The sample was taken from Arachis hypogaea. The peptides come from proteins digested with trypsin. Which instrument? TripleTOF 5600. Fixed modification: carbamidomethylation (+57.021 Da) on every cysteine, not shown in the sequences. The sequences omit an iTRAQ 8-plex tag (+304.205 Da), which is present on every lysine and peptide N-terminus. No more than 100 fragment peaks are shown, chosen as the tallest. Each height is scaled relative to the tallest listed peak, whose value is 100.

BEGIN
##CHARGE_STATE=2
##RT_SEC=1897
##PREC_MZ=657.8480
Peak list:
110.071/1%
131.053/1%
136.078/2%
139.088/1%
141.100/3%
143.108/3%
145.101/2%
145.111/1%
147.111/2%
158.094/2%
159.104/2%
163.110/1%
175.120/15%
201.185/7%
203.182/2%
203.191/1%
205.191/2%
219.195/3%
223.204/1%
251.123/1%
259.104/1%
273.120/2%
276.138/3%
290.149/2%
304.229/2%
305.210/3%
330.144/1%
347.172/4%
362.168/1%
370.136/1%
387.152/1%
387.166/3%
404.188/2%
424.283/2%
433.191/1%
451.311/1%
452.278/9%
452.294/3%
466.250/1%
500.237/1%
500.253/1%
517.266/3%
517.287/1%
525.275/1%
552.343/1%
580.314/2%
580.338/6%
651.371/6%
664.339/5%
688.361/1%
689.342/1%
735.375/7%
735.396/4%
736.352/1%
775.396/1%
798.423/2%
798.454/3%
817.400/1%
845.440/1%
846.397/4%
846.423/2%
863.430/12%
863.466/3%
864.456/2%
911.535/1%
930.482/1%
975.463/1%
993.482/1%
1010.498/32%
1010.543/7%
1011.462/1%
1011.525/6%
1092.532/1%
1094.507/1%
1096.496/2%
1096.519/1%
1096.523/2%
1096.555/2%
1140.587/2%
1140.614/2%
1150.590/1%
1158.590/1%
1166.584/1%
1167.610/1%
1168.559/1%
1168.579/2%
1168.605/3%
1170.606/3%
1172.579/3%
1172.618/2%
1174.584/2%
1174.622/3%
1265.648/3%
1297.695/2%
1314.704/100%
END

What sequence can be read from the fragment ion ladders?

Charge 2+ and m/z 657.8480 put the neutral mass of the precursor at 1313.681 Da.

y series read C-terminus first; origin at water plus a proton (19.018):
y1 175.120: +156.102 = R
y2 290.149: +115.029 = D
y3 404.188: +114.039 = N
y4 517.266: +113.078 = L/I
y5 664.339: +147.073 = F
y6 735.375: +71.036 = A
y7 863.430: +128.055 = Q
Beyond the last y ion, up to the whole peptide (MH+): 451.26 = F with the terminal +304.21

b-ion series, N-terminus onward, starting at 1.007 (a proton):
b1 452.278: +451.271 = F with the terminal +304.21
b2 580.338: +128.060 = Q
b3 651.371: +71.033 = A
b4 798.454: +147.083 = F
b5 911.535: +113.081 = L/I
b7 1140.587: +229.052 = maybe D + N; order not shown
What remains between the final b ion and the whole peptide (MH+, less water)? 156.09 = R

The peptide that matches is FQAFLNDR, with a calculated mass of 1313.703 Da. The ladders do not distinguish L from I.

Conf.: 99%
Ions assigned: y1 at 175.120, y2 at 290.149, y3 at 404.188, y4 at 517.266, y5 at 664.339, y6 at 735.375, y7 at 863.430, b1 at 452.278, b2 at 580.338, b3 at 651.371, b4 at 798.454, b5 at 911.535, b7 at 1140.587, y1-NH3 at 158.094, y2-NH3 at 273.120, y3-NH3 at 387.166, y4-NH3 at 500.253, y7-H2O at 845.440, y7-NH3 at 846.423, a1 at 424.283, a2 at 552.343, parent at 1314.704, internal QAF at 347.172, intact tag at 305.210